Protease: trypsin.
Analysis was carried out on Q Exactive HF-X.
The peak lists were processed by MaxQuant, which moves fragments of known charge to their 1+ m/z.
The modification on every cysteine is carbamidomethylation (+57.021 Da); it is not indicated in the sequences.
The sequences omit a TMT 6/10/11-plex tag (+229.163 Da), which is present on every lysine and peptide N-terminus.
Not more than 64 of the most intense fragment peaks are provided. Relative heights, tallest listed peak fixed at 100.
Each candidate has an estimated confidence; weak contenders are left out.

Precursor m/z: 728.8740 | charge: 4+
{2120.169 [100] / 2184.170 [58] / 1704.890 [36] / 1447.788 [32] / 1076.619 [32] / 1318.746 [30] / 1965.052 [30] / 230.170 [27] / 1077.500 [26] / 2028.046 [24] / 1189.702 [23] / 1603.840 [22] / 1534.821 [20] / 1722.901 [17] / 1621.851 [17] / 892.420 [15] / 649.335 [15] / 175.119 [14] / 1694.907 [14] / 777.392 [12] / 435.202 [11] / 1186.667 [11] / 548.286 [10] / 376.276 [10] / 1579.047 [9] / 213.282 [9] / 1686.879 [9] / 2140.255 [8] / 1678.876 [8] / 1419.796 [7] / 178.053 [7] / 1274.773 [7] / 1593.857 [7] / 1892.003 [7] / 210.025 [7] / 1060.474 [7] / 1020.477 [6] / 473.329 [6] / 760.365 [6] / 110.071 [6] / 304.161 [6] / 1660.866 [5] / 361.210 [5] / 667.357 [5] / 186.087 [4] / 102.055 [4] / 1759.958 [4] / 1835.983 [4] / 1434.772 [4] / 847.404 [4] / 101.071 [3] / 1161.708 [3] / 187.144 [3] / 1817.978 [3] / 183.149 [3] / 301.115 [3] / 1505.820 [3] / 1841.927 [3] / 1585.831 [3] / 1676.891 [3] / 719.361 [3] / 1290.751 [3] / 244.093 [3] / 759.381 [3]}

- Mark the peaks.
  175.119 is y1+ +R, 304.161 is y2+ +E, 435.202 is y3+ +M, 548.286 is y4+ +L, 649.335 is y5+ +T, 777.392 is y6+ +Q, 892.420 is y7+ +D, 1020.477 is y8+ +Q, 1077.500 is y9+ +G, 361.210 is b1+ +M, 719.361 is b4+ +TQE, 1076.619 is b5+ +K, 1189.702 is b6+ +L, 1318.746 is b7+ +E, 1447.788 is b8+ +E, 1534.821 is b9+ +S, 1621.851 is b10+ +S, 1722.901 is b11+ +T, 1835.983 is b12+ +I, 759.381 is y6-H2O+, 760.365 is y6-NH3+, 1060.474 is y9-NH3+, 1603.840 is b10-H2O+, 1704.890 is b11-H2O+, 1817.978 is b12-H2O+, 1161.708 is a6+, 1290.751 is a7+, 1419.796 is a8+, 1593.857 is a10+, 1694.907 is a11+, 186.087 is int(GQ), 244.093 is int(QD), 301.115 is int(GQD), 101.071 is imm(Q), 102.055 is imm(E), 230.170 is whole tag

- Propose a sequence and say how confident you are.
  1) MTQEKLEESSTIGQDQTLMER (high)